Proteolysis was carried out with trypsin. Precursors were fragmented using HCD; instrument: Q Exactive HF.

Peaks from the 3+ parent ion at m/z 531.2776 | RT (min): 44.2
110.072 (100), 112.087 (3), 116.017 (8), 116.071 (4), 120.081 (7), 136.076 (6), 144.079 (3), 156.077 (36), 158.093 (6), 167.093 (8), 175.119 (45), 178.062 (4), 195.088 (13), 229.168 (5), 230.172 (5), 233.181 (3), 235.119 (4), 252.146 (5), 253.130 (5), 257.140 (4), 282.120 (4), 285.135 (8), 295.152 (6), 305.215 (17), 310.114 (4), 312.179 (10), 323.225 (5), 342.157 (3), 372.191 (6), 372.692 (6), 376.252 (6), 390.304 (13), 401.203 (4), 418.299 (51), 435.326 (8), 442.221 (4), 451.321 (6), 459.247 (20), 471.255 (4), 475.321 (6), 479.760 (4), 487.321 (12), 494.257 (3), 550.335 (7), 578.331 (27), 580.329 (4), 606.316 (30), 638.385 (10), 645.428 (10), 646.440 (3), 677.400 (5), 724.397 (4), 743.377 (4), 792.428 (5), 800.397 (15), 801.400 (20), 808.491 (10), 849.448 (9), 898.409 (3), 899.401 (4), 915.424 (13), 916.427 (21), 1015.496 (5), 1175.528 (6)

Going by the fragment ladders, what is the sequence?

The neutral mass calculated from the precursor m/z 531.2776 and charge 3+ is 1590.811 Da.

Reading the y ions from the C-terminus, with water plus a proton (19.018) as the start:
y1 175.119: +156.101 = R
y2 312.179: +137.060 = H
y3 459.247: +147.068 = F
y4 606.316: +147.069 = F
y5 743.377: +137.061 = H
y6 800.397: +57.020 = G
y7 915.424: +115.027 = a gap consistent with D
Beyond the last y ion, up to the whole peptide (MH+): 676.39 = an open gap

Stepping through the b ions from the N-terminus, beginning from a proton (1.007):
b1 418.299: +417.292 = L/I with the terminal +304.21
b2 578.331: +160.032 = C(+57.02)
b3 677.400: +99.069 = V
b4 792.428: +115.028 = a gap consistent with D
b5 849.448: +57.020 = G

Reading, N- to C-terminus: [TMTpro]-LC[Carbamidomethyl]V[115.028 Da]GHFFHR (unresolved stretches are given as masses). L = Leu or Ile.

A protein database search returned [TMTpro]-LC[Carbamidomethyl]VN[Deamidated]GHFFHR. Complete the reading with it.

N[Deamidated] weighs 115.027, for the gap of 115.028.
The whole peptide comes to 1590.805 Da, against 1590.811 measured.

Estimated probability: 99%
Assigned peaks: immonium H = 110.072; immonium R-NH3 = 112.087; immonium F = 120.081; y1-NH3 = 158.093; internal GH-CO = 167.093; y1 = 175.119; internal GH = 195.088; internal HF-CO = 257.140; internal HF = 285.135; y2-NH3 = 295.152; tag ion = 305.215; internal N[Deamidated]GH = 310.114; y2 = 312.179; internal GHF = 342.157; y5++ = 372.191; a1 = 390.304; b1 = 418.299; y3-NH3 = 442.221; y3 = 459.247; a2 = 550.335; b2 = 578.331; y4 = 606.316; b3 = 677.400; y5 = 743.377; b4 = 792.428; y6 = 800.397; b5 = 849.448; y7 = 915.424